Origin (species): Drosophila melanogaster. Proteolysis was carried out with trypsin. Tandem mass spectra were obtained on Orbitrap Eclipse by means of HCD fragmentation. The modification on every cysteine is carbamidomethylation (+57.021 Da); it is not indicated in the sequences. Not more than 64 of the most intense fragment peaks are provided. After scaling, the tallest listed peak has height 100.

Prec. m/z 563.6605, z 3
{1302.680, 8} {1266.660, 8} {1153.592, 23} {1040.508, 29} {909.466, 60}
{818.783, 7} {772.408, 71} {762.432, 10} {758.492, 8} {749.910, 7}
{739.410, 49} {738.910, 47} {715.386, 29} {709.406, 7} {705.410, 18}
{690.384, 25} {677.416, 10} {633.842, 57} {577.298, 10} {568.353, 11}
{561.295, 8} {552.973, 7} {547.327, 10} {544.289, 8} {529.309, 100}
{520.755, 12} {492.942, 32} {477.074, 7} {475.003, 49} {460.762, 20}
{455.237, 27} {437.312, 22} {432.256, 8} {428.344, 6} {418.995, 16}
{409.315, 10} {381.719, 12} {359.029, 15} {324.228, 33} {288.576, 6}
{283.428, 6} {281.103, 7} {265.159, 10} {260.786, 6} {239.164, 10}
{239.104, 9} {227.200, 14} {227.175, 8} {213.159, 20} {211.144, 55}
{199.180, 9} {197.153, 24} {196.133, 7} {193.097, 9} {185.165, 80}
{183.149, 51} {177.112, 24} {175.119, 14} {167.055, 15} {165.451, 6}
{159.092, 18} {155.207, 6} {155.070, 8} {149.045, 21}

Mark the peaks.
y1 +R at 175.119, y4 +GTV at 432.256, y5 +P at 529.309, y5²⁺ at 265.159, y6 +W at 715.386, y7 +G at 772.408, y8 +H at 909.466, y8²⁺ at 455.237, y9 +M at 1040.508, y9²⁺ at 520.755, y10 +L at 1153.592, y10²⁺ at 577.298, y11²⁺ +L at 633.842, y12²⁺ +L at 690.384, y13²⁺ +P at 738.910, y13³⁺ at 492.942, b2 +VL at 213.159, a2 at 185.165, LP-CO internal at 183.149, LL-CO internal at 199.180, LP internal at 211.144, LL internal at 227.175, LPL internal at 324.228, LPLL internal at 437.312, PLLLM internal at 568.353, PLLLMH internal at 705.410, immonium W at 159.092, y13²⁺ iso1 at 739.410

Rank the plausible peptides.
#1 VLPLLLMHGWPGTVR | confident